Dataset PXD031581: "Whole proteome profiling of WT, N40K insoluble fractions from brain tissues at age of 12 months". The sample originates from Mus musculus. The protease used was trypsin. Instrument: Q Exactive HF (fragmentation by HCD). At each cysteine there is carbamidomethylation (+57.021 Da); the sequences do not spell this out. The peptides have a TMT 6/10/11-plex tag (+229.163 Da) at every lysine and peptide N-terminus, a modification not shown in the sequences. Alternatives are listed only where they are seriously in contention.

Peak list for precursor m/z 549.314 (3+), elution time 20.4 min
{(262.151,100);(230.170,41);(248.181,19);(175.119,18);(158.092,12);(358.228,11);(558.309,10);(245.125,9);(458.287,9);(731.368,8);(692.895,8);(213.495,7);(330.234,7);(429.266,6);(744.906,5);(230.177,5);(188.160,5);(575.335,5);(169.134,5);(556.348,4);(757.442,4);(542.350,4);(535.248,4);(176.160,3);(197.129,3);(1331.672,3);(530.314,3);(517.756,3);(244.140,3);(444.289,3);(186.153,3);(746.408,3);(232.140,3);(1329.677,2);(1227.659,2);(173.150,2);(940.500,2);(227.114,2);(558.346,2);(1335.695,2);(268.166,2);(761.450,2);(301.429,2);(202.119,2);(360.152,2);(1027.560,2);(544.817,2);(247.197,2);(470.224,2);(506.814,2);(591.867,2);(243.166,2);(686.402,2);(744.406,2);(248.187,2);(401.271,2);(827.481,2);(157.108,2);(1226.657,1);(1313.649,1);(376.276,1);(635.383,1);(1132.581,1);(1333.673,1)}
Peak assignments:
- y1 +R, 175.12
- y2 +S, 262.15
- y5 +ASD, 535.25
- y7 +PV, 731.37
- y8(2+) +K, 544.82
- b1 +Q, 358.23
- b2 +A, 429.27
- b3 +E, 558.31
- b4(2+) +K, 458.29
- b5(2+) +P, 506.81
- b6(2+) +V, 556.35
- b7(2+) +A, 591.87
- b8(2+) +S, 635.38
- b9(2+) +D, 692.90
- y1-H2O, 157.11
- y1-NH3, 158.09
- y2-H2O, 244.14
- y2-NH3, 245.13
- y3-NH3, 360.15
- a1, 330.23
- a2, 401.27
- a3, 530.31
- PV-CO internal, 169.13
- PV internal, 197.13
- PVA internal, 268.17
- PVASD internal, 470.22
- AEK internal, 558.35
- cleaved tag, 230.17
Peptide: QAEKPVASDSR [0.99]
Modified residues: only the fixed ones
Formula: C64[13C]8H122N18[15N]2O23
Monoisotopic mass: 1644.9201 Da
Explained intensity: 71%
Bonds covered: 10 of 10
From protein: Ryanodine receptor 2 (Ryr2, E9Q401)
Location: 2042-2052
Taxon: Mus musculus
Neutral mass: 1644.920 Da